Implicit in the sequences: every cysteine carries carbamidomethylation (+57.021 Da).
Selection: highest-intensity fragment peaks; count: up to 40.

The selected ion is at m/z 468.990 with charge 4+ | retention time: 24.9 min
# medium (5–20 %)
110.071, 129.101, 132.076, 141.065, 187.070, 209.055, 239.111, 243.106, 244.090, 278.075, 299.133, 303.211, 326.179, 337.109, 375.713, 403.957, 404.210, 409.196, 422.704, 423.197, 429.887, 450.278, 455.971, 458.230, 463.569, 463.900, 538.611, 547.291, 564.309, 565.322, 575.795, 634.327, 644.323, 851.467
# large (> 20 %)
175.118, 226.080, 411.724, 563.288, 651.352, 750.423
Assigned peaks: {"175.118": "y1 +R", "303.211": "y2 +K", "450.278": "y3 +F", "651.352": "y5 +SN", "326.179": "y5++", "750.423": "y6 +V", "375.713": "y6++", "851.467": "y7 +T", "575.795": "y10++ +ANN", "644.323": "y11++ +H", "429.887": "y11+++", "463.569": "y12+++ +T", "243.106": "b2 +NQ", "547.291": "y4-NH3", "634.327": "y5-NH3", "226.080": "b2-NH3", "239.111": "TH internal", "110.071": "imm(H)", "463.900": "y12+++ 13C"}
ID: NQQITHANNTVSNFKR picked at isotope +1
Estimated probability: 90%
Molecular formula: C78H126N28O26 | Calculated mass: 1870.9398 Da | Measured neutral mass: 1871.931 Da (M+1 peak) | Order taken from the database: N1-Q2, Q3-I4, A7-N9, S12-N13

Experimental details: The specimen is from Homo sapiens. The peptides come from proteins digested with trypsin. Precursors were fragmented using HCD.